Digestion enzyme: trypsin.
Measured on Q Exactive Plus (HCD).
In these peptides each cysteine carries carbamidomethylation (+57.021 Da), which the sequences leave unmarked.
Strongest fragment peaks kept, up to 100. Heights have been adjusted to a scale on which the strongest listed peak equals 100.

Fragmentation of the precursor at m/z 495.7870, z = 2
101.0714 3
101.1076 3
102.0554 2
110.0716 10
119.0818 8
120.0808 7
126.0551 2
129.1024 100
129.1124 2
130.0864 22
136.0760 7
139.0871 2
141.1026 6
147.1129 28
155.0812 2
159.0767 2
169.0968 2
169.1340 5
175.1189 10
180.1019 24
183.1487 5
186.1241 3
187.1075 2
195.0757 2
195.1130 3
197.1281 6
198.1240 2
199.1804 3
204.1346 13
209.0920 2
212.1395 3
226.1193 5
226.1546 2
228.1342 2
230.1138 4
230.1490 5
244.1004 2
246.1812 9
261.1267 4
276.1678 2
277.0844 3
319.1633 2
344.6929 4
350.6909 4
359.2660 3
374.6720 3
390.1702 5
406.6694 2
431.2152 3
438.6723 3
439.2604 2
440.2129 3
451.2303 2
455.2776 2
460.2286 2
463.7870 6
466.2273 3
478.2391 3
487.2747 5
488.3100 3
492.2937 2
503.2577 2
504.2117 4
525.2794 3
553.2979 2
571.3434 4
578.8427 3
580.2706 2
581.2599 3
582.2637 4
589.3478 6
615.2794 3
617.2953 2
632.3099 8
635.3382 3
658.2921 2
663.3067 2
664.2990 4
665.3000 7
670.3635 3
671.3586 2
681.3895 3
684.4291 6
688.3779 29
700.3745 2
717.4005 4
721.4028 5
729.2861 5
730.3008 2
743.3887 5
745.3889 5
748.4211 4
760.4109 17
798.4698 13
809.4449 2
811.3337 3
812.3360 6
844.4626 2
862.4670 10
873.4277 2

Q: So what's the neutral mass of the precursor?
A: Taking the proton mass 1.00728 off the m/z and then multiplying by 2 gives 989.559 Da.

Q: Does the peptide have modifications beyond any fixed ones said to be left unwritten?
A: Yes, oxidation on M4.

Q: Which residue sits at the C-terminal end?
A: Residue: lysine (K).

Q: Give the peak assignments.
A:
- 147.1129: y1
- 246.1812: y2
- 359.2660: y3
- 488.3100: y4
- 635.3382: y5
- 748.4211: y6
- 862.4670: y7
- 503.2577: b4
- 632.3099: b5
- 745.3889: b6
- 844.4626: b7
- 129.1024: y1-H2O
- 130.0864: y1-NH3
- 571.3434: y5-CH4SO
- 684.4291: y6-CH4SO
- 798.4698: y7-CH4SO
- 226.1193: b2-NH3
- 615.2794: b5-NH3
- 681.3895: b6-CH4SO
- 101.1076: a1
- 717.4005: a6
- 463.7870: precursor-CH4SO(2+)
- 487.2747: precursor-NH3(2+)
- 102.0554: immonium E

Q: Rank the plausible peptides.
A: KNLM[+15.9949]EIVK - 0.99